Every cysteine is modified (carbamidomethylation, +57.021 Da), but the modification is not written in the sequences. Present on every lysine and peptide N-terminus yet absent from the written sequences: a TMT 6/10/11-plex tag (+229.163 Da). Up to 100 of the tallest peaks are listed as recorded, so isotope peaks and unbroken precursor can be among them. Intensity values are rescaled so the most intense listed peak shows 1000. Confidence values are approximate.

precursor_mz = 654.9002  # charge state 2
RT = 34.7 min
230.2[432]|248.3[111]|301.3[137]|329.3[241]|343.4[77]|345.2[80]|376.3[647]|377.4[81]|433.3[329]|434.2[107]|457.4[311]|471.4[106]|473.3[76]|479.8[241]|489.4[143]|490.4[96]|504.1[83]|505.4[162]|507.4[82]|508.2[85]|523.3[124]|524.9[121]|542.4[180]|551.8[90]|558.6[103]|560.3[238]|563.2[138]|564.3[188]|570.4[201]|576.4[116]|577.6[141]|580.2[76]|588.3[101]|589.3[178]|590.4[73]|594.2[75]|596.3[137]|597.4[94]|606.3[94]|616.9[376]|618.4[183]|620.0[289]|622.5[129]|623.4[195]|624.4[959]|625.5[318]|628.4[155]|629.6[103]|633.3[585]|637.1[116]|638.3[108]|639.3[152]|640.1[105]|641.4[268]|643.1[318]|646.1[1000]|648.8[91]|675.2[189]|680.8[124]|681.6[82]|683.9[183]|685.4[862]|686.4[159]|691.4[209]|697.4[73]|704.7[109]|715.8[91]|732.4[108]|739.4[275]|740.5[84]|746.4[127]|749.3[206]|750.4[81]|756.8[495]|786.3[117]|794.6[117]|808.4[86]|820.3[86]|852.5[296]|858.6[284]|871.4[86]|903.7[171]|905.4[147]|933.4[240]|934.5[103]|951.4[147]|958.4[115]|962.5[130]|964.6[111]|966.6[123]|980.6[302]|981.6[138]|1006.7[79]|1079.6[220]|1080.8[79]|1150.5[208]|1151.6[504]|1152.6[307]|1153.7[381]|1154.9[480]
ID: VQIDTFK - probable, 95%
Modifications: only the fixed ones
Molecular formula: C55[13C]8H103N11[15N]2O16
Monoisotopic mass: 1307.7855 Da
Error: +0.3 ppm
Observed mass: 1307.786 Da
Order taken from the database: none
Peak labels: {"301.3": "a1", "329.3": "b1", "376.3": "y1", "377.4": "y1 iso1", "457.4": "b2", "505.4": "y2-H2O", "523.3": "y2", "542.4": "a3", "570.4": "b3", "624.4": "y3", "625.5": "y3 iso1", "646.1": "precursor-H2O++", "685.4": "b4", "686.4": "b4 iso1", "739.4": "y4", "740.5": "y4 iso1", "852.5": "y5", "933.4": "b6", "934.5": "b6 iso1", "962.5": "y6-H2O", "980.6": "y6", "981.6": "y6 iso1"}

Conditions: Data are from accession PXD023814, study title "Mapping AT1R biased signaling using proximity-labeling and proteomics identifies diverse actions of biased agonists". The sample derives from Homo sapiens. The sample: material: cells (streptavidin-enriched proximity-labeled proteins); genotype: doxycycline-inducible AT1R-APEX overexpression; extract: biotin-streptavidin enrichment; method: TMT multiplexed labeling, Orbitrap. For digestion, trypsin was used. MS/MS fragmentation: CID. Low-resolution MS/MS; allow 0.5 m/z on fragment masses.